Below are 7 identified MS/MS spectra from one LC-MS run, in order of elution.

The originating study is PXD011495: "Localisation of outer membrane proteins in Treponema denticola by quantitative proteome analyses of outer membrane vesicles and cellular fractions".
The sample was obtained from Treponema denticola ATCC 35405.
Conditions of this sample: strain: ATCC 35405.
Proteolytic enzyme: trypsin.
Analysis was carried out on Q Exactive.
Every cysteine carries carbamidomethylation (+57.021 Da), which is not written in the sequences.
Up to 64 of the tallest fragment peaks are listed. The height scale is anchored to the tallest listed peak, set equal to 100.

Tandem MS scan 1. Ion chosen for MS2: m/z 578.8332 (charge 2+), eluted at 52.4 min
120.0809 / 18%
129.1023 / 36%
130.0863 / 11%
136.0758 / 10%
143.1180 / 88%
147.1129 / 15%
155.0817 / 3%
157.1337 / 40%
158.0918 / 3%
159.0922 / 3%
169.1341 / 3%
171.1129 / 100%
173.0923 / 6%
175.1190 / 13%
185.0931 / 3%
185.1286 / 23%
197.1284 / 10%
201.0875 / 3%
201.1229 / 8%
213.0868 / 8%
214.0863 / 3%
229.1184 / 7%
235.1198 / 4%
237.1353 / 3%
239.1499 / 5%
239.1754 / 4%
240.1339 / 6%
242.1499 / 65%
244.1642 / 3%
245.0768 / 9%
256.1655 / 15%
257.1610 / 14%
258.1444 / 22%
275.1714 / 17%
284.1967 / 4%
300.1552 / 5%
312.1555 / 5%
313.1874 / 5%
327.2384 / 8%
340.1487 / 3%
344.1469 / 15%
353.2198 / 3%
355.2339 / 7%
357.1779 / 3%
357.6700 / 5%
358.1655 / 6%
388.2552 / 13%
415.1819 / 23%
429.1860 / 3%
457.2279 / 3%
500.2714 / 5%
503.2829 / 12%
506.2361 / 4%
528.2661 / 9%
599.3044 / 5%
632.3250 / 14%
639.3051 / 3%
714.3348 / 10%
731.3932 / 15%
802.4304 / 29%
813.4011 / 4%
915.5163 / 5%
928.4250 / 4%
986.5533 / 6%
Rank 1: AVAIAVEDIQK, confident, 99%
Mass error: +1.6 ppm
Matched peaks:
120.0809 / 18% ?
129.1023 / 36% y1-H2O+
130.0863 / 11% y1-NH3+
136.0758 / 10% ?
143.1180 / 88% a2+
147.1129 / 15% y1+
155.0817 / 3% ?
157.1337 / 40% AI-CO internal
158.0918 / 3% ?
159.0922 / 3% ?
169.1341 / 3% ?
171.1129 / 100% b2+
173.0923 / 6% ?
175.1190 / 13% ?
185.0931 / 3% ?
185.1286 / 23% AI internal
197.1284 / 10% ?
201.0875 / 3% ?
201.1229 / 8% VE-CO internal
213.0868 / 8% ?
214.0863 / 3% ?
229.1184 / 7% VE internal
235.1198 / 4% ?
237.1353 / 3% ?
239.1499 / 5% ?
239.1754 / 4% ?
240.1339 / 6% ?
242.1499 / 65% b3+
244.1642 / 3% ?
245.0768 / 9% ED internal
256.1655 / 15% AIA internal
257.1610 / 14% y2-H2O+
258.1444 / 22% y2-NH3+
275.1714 / 17% y2+
284.1967 / 4% VAI internal
300.1552 / 5% AVE internal
312.1555 / 5% ?
313.1874 / 5% ?
327.2384 / 8% a4+
340.1487 / 3% ?
344.1469 / 15% VED internal
353.2198 / 3% ?
355.2339 / 7% b4+
357.1779 / 3% DIQ internal
357.6700 / 5% ?
358.1655 / 6% ?
388.2552 / 13% y3+
415.1819 / 23% AVED internal
429.1860 / 3% ?
457.2279 / 3% VEDI internal
500.2714 / 5% ?
503.2829 / 12% y4+
506.2361 / 4% ?
528.2661 / 9% ?
599.3044 / 5% ?
632.3250 / 14% y5+
639.3051 / 3% ?
714.3348 / 10% ?
731.3932 / 15% y6+
802.4304 / 29% y7+
813.4011 / 4% ?
915.5163 / 5% y8+
928.4250 / 4% ?
986.5533 / 6% y9+

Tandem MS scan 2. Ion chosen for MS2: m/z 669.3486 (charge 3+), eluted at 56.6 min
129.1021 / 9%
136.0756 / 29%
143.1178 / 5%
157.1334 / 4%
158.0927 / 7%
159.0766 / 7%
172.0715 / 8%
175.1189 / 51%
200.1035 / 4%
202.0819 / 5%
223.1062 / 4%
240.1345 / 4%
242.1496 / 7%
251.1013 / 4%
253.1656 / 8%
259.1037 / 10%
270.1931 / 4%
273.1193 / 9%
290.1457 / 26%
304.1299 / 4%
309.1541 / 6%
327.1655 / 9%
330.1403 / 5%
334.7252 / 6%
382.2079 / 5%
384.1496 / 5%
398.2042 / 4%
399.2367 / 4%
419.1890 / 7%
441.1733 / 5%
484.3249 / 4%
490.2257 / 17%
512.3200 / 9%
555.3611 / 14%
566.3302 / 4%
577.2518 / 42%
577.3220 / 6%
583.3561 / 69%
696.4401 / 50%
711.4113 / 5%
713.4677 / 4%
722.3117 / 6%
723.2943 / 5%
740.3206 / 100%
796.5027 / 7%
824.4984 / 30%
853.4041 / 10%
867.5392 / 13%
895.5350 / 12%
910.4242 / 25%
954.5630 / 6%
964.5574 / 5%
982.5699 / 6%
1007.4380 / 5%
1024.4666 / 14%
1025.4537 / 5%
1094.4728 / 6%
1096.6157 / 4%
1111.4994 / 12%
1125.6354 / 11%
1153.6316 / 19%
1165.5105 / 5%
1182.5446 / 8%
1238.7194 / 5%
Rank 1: LRELAIQASNGIYSAEDR, confident, 99%
Mass error: +0.5 ppm
Matched peaks:
129.1021 / 9% ?
136.0756 / 29% imm(Y)
143.1178 / 5% ?
157.1334 / 4% ?
158.0927 / 7% y1-NH3+
159.0766 / 7% AS internal
172.0715 / 8% NG internal
175.1189 / 51% y1+
200.1035 / 4% QA internal
202.0819 / 5% SN internal
223.1062 / 4% YS-CO internal
240.1345 / 4% ?
242.1496 / 7% IQ internal
251.1013 / 4% YS internal
253.1656 / 8% b2-NH3+
259.1037 / 10% SNG internal
270.1931 / 4% b2+
273.1193 / 9% y2-NH3+
290.1457 / 26% y2+
304.1299 / 4% ?
309.1541 / 6% ?
327.1655 / 9% ?
330.1403 / 5% ASNG internal
334.7252 / 6% ?
382.2079 / 5% b3-NH3+
384.1496 / 5% ?
398.2042 / 4% ?
399.2367 / 4% b3+
419.1890 / 7% y3+
441.1733 / 5% ?
484.3249 / 4% a4+
490.2257 / 17% y4+
512.3200 / 9% b4+
555.3611 / 14% a5+
566.3302 / 4% b5-NH3+
577.2518 / 42% y5+
577.3220 / 6% b11++
583.3561 / 69% b5+
696.4401 / 50% b6+
711.4113 / 5% ?
713.4677 / 4% ?
722.3117 / 6% y6-H2O+
723.2943 / 5% y6-NH3+
740.3206 / 100% y6+
796.5027 / 7% a7+
824.4984 / 30% b7+
853.4041 / 10% y7+
867.5392 / 13% a8+
895.5350 / 12% b8+
910.4242 / 25% y8+
954.5630 / 6% ?
964.5574 / 5% b9-H2O+
982.5699 / 6% b9+
1007.4380 / 5% y9-NH3+
1024.4666 / 14% y9+
1025.4537 / 5% ?
1094.4728 / 6% y10-NH3+
1096.6157 / 4% b10+
1111.4994 / 12% y10+
1125.6354 / 11% a11+
1153.6316 / 19% b11+
1165.5105 / 5% y11-NH3+
1182.5446 / 8% y11+
1238.7194 / 5% ?

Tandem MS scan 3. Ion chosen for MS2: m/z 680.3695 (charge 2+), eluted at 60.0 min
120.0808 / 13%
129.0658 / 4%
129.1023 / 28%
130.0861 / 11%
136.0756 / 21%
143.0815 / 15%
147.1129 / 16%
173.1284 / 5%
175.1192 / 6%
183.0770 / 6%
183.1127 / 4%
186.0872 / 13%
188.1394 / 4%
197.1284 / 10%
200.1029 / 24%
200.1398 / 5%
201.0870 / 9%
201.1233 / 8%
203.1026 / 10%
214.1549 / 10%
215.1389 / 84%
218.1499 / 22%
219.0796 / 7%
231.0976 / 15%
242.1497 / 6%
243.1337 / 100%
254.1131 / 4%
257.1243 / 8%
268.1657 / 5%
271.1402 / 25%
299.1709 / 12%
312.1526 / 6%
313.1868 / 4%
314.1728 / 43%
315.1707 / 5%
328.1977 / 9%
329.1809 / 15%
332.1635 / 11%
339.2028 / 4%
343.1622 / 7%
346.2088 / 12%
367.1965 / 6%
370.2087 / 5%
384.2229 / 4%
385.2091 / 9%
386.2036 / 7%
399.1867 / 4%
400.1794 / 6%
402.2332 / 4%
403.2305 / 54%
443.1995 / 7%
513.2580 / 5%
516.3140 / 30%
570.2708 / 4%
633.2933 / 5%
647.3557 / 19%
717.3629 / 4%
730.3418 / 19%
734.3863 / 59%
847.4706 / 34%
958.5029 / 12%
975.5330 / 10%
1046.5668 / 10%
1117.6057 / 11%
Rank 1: LEAAQISMLGQAK, confident, 99%
Mass error: +1.2 ppm
Matched peaks:
120.0808 / 13% ?
129.0658 / 4% ?
129.1023 / 28% y1-H2O+
130.0861 / 11% y1-NH3+
136.0756 / 21% ?
143.0815 / 15% AA internal
147.1129 / 16% y1+
173.1284 / 5% ?
175.1192 / 6% ?
183.0770 / 6% EA-H2O internal
183.1127 / 4% ?
186.0872 / 13% GQ internal
188.1394 / 4% ?
197.1284 / 10% ?
200.1029 / 24% AQ internal
200.1398 / 5% y2-H2O+
201.0870 / 9% EA internal
201.1233 / 8% y2-NH3+
203.1026 / 10% ?
214.1549 / 10% QI-CO internal
215.1389 / 84% a2+
218.1499 / 22% y2+
219.0796 / 7% SM internal
231.0976 / 15% ?
242.1497 / 6% QI internal
243.1337 / 100% b2+
254.1131 / 4% ?
257.1243 / 8% GQA internal
268.1657 / 5% ?
271.1402 / 25% AAQ internal
299.1709 / 12% LGQ internal
312.1526 / 6% ?
313.1868 / 4% AQI internal
314.1728 / 43% b3+
315.1707 / 5% ?
328.1977 / 9% y3-H2O+
329.1809 / 15% y3-NH3+
332.1635 / 11% ISM internal
339.2028 / 4% ?
343.1622 / 7% ?
346.2088 / 12% y3+
367.1965 / 6% b4-H2O+
370.2087 / 5% LGQA internal
384.2229 / 4% AAQI internal
385.2091 / 9% b4+
386.2036 / 7% y4-NH3+
399.1867 / 4% ?
400.1794 / 6% ?
402.2332 / 4% ?
403.2305 / 54% y4+
443.1995 / 7% ?
513.2580 / 5% ?
516.3140 / 30% y5+
570.2708 / 4% ?
633.2933 / 5% ?
647.3557 / 19% y6+
717.3629 / 4% y7-NH3+
730.3418 / 19% ?
734.3863 / 59% y7+
847.4706 / 34% y8+
958.5029 / 12% y9-NH3+
975.5330 / 10% y9+
1046.5668 / 10% y10+
1117.6057 / 11% y11+

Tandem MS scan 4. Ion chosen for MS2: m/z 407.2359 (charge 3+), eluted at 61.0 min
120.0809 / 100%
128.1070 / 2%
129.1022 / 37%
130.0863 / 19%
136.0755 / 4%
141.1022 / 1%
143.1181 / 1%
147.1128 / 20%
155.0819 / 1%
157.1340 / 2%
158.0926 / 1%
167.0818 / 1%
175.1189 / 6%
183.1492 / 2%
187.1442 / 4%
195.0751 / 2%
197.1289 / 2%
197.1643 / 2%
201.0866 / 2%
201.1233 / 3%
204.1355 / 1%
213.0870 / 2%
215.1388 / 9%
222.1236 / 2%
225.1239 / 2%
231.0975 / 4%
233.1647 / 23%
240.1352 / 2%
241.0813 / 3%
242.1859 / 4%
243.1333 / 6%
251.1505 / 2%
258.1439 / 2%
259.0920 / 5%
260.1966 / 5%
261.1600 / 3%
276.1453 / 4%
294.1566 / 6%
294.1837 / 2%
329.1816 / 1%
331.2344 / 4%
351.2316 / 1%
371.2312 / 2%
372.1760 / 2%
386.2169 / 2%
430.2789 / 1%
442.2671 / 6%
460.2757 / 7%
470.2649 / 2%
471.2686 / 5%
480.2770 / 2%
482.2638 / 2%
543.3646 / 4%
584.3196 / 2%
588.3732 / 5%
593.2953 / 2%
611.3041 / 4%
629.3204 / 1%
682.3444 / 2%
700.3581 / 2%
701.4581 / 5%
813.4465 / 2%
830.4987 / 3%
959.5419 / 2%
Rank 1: FIEELKEALK, confident, 99%
Mass error: -0.1 ppm
Matched peaks:
120.0809 / 100% imm(F)
128.1070 / 2% ?
129.1022 / 37% y1-H2O+
130.0863 / 19% y1-NH3+
136.0755 / 4% ?
141.1022 / 1% ?
143.1181 / 1% ?
147.1128 / 20% y1+
155.0819 / 1% ?
157.1340 / 2% ?
158.0926 / 1% ?
167.0818 / 1% ?
175.1189 / 6% ?
183.1492 / 2% ?
187.1442 / 4% ?
195.0751 / 2% ?
197.1289 / 2% ?
197.1643 / 2% ?
201.0866 / 2% EA internal
201.1233 / 3% ?
204.1355 / 1% ?
213.0870 / 2% ?
215.1388 / 9% IE-CO internal
222.1236 / 2% ?
225.1239 / 2% IE-H2O internal
231.0975 / 4% EE-CO internal
233.1647 / 23% a2+
240.1352 / 2% KE-H2O internal
241.0813 / 3% EE-H2O internal
242.1859 / 4% y2-H2O+
243.1333 / 6% IE internal
251.1505 / 2% ?
258.1439 / 2% KE internal
259.0920 / 5% EE internal
260.1966 / 5% y2+
261.1600 / 3% b2+
276.1453 / 4% ?
294.1566 / 6% ?
294.1837 / 2% ?
329.1816 / 1% KEA internal
331.2344 / 4% y3+
351.2316 / 1% y6++
371.2312 / 2% ELK internal
372.1760 / 2% IEE internal
386.2169 / 2% ?
430.2789 / 1% ?
442.2671 / 6% y4-H2O+
460.2757 / 7% y4+
470.2649 / 2% ?
471.2686 / 5% y8-H2O++
480.2770 / 2% y8++
482.2638 / 2% ?
543.3646 / 4% ?
584.3196 / 2% ?
588.3732 / 5% y5+
593.2953 / 2% ?
611.3041 / 4% ?
629.3204 / 1% ?
682.3444 / 2% ?
700.3581 / 2% ?
701.4581 / 5% y6+
813.4465 / 2% ?
830.4987 / 3% y7+
959.5419 / 2% y8+

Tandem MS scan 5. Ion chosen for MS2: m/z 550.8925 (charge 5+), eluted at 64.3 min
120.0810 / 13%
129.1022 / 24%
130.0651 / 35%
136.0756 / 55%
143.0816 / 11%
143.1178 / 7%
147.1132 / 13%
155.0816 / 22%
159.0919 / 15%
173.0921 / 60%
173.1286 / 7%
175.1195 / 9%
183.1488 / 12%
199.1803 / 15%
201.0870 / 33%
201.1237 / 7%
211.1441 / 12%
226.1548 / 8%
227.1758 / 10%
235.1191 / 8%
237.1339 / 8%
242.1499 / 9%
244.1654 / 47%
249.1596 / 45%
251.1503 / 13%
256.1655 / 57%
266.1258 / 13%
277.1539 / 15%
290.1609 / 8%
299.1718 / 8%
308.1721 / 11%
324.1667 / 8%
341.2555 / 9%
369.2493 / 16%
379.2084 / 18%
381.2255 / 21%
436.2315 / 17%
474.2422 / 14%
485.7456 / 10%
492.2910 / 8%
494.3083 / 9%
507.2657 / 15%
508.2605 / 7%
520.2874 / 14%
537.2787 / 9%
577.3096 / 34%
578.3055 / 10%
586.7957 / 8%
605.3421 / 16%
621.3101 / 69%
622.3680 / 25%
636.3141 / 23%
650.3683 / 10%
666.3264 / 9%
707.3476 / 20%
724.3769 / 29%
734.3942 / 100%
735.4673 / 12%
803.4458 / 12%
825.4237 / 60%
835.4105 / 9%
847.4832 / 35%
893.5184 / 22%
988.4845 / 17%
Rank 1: AEAVHQAVEGGVSHVWTVSALQLHPK, probable, 90%
Mass error: -1.4 ppm
Matched peaks:
120.0810 / 13% ?
129.1022 / 24% y1-H2O+
130.0651 / 35% ?
136.0756 / 55% ?
143.0816 / 11% ?
143.1178 / 7% ?
147.1132 / 13% y1+
155.0816 / 22% ?
159.0919 / 15% imm(W)
173.0921 / 60% a2+
173.1286 / 7% ?
175.1195 / 9% ?
183.1488 / 12% ?
199.1803 / 15% ?
201.0870 / 33% b2+
201.1237 / 7% ?
211.1441 / 12% ?
226.1548 / 8% y2-H2O+
227.1758 / 10% ?
235.1191 / 8% ?
237.1339 / 8% ?
242.1499 / 9% ?
244.1654 / 47% y2+
249.1596 / 45% ?
251.1503 / 13% ?
256.1655 / 57% ?
266.1258 / 13% ?
277.1539 / 15% ?
290.1609 / 8% ?
299.1718 / 8% QAV internal
308.1721 / 11% AVH internal
324.1667 / 8% VSH internal
341.2555 / 9% ?
369.2493 / 16% ?
379.2084 / 18% QLH internal
381.2255 / 21% y3+
436.2315 / 17% AVHQ internal
474.2422 / 14% ?
485.7456 / 10% ?
492.2910 / 8% LQLH internal
494.3083 / 9% y4+
507.2657 / 15% ?
508.2605 / 7% ?
520.2874 / 14% ?
537.2787 / 9% ?
577.3096 / 34% ?
578.3055 / 10% ?
586.7957 / 8% ?
605.3421 / 16% y5-NH3+
621.3101 / 69% ?
622.3680 / 25% y5+
636.3141 / 23% b6+
650.3683 / 10% ?
666.3264 / 9% ?
707.3476 / 20% b7+
724.3769 / 29% ?
734.3942 / 100% ?
735.4673 / 12% ?
803.4458 / 12% ?
825.4237 / 60% ?
835.4105 / 9% ?
847.4832 / 35% ?
893.5184 / 22% y8+
988.4845 / 17% ?
Apparently also in the isolation window: AALIIFNQGR [z=2] - b2+ 143.0816, y1+ 175.1195, b3+ 256.1655, b4+ 369.2493, y4+ 474.2422, y5+ 621.3101, y6+ 734.3942, y7+ 847.4832

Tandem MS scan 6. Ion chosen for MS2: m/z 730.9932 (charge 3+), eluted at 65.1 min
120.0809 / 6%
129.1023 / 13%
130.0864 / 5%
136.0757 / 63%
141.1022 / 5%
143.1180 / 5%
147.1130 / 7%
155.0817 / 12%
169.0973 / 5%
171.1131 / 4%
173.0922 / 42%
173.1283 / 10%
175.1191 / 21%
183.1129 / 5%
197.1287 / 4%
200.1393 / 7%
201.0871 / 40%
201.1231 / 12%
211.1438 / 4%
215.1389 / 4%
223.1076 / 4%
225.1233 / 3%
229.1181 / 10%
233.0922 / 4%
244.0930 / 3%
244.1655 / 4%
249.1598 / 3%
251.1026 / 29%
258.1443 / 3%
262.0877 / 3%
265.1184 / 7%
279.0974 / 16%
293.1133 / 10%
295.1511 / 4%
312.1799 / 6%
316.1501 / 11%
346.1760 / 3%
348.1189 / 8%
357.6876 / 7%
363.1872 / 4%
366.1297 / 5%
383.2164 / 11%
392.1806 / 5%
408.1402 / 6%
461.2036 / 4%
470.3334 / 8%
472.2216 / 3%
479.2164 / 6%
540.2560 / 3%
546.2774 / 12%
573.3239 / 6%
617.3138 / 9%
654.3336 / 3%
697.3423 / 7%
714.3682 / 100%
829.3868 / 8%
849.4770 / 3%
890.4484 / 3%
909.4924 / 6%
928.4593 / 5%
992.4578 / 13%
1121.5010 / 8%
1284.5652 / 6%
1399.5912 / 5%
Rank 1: AELDYSLDYEYDPAYAHR, confident, 99%
Mass error: +1.6 ppm
Matched peaks:
120.0809 / 6% ?
129.1023 / 13% ?
130.0864 / 5% ?
136.0757 / 63% imm(Y)
141.1022 / 5% PA-CO internal
143.1180 / 5% ?
147.1130 / 7% ?
155.0817 / 12% ?
169.0973 / 5% PA internal
171.1131 / 4% ?
173.0922 / 42% a2+
173.1283 / 10% SL-CO internal
175.1191 / 21% y1+
183.1129 / 5% SL-H2O internal
197.1287 / 4% ?
200.1393 / 7% ?
201.0871 / 40% b2+
201.1231 / 12% SL internal
211.1438 / 4% ?
215.1389 / 4% ?
223.1076 / 4% YS-CO internal
225.1233 / 3% ?
229.1181 / 10% LD internal
233.0922 / 4% YS-H2O internal
244.0930 / 3% ?
244.1655 / 4% ?
249.1598 / 3% ?
251.1026 / 29% YS internal
258.1443 / 3% ?
262.0877 / 3% ?
265.1184 / 7% YE-CO internal
279.0974 / 16% DY internal
293.1133 / 10% YE internal
295.1511 / 4% y2-NH3+
312.1799 / 6% y2+
316.1501 / 11% SLD internal
346.1760 / 3% ?
348.1189 / 8% DYS-H2O internal
357.6876 / 7% y6++
363.1872 / 4% ?
366.1297 / 5% DYS internal
383.2164 / 11% y3+
392.1806 / 5% LDY internal
408.1402 / 6% DYE internal
461.2036 / 4% ?
470.3334 / 8% ?
472.2216 / 3% ?
479.2164 / 6% LDYS internal
540.2560 / 3% PAYAH internal
546.2774 / 12% y4+
573.3239 / 6% ?
617.3138 / 9% y5+
654.3336 / 3% ?
697.3423 / 7% y6-NH3+
714.3682 / 100% y6+
829.3868 / 8% ?
849.4770 / 3% ?
890.4484 / 3% ?
909.4924 / 6% ?
928.4593 / 5% ?
992.4578 / 13% y8+
1121.5010 / 8% y9+
1284.5652 / 6% y10+
1399.5912 / 5% y11+

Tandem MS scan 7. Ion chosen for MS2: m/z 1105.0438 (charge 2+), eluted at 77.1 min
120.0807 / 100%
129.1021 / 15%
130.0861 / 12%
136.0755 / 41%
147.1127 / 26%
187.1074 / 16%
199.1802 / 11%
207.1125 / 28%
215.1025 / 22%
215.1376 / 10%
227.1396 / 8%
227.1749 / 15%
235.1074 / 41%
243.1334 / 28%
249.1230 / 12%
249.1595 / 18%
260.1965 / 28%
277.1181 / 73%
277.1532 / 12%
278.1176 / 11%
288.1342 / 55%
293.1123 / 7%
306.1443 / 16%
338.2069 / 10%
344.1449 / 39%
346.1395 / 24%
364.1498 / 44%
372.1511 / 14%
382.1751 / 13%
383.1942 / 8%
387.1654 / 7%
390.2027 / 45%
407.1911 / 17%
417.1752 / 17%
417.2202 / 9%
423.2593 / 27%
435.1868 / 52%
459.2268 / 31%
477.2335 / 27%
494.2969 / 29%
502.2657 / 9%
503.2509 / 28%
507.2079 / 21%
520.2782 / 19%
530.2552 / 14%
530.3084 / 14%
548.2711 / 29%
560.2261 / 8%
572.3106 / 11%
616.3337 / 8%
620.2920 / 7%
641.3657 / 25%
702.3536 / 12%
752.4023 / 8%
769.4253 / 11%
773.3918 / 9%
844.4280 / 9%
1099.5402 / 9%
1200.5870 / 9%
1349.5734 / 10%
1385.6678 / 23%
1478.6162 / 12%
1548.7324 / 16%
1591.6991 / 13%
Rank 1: ASFELLYGGATSNEQFAYLK, confident, 99%
Mass error: -0.4 ppm
Matched peaks:
120.0807 / 100% imm(F)
129.1021 / 15% y1-H2O+
130.0861 / 12% y1-NH3+
136.0755 / 41% imm(Y)
147.1127 / 26% y1+
187.1074 / 16% ?
199.1802 / 11% LL-CO internal
207.1125 / 28% SF-CO internal
215.1025 / 22% ?
215.1376 / 10% EL-CO internal
227.1396 / 8% ?
227.1749 / 15% LL internal
235.1074 / 41% SF internal
243.1334 / 28% EL internal
249.1230 / 12% FE-CO internal
249.1595 / 18% LY-CO internal
260.1965 / 28% y2+
277.1181 / 73% FE internal
277.1532 / 12% LY internal
278.1176 / 11% ?
288.1342 / 55% b3-H2O+
293.1123 / 7% ?
306.1443 / 16% b3+
338.2069 / 10% ?
344.1449 / 39% ?
346.1395 / 24% SFE-H2O internal
364.1498 / 44% SFE internal
372.1511 / 14% NEQ internal
382.1751 / 13% FAY internal
383.1942 / 8% ?
387.1654 / 7% ?
390.2027 / 45% FEL internal
407.1911 / 17% a4+
417.1752 / 17% b4-H2O+
417.2202 / 9% ?
423.2593 / 27% y3+
435.1868 / 52% b4+
459.2268 / 31% ?
477.2335 / 27% SFEL internal
494.2969 / 29% y4+
502.2657 / 9% ?
503.2509 / 28% ?
507.2079 / 21% ?
520.2782 / 19% a5+
530.2552 / 14% b5-H2O+
530.3084 / 14% ?
548.2711 / 29% b5+
560.2261 / 8% ?
572.3106 / 11% ?
616.3337 / 8% ?
620.2920 / 7% ?
641.3657 / 25% y5+
702.3536 / 12% ?
752.4023 / 8% y6-NH3+
769.4253 / 11% y6+
773.3918 / 9% ?
844.4280 / 9% ?
1099.5402 / 9% y9+
1200.5870 / 9% y10+
1349.5734 / 10% ?
1385.6678 / 23% y13+
1478.6162 / 12% ?
1548.7324 / 16% y14+
1591.6991 / 13% ?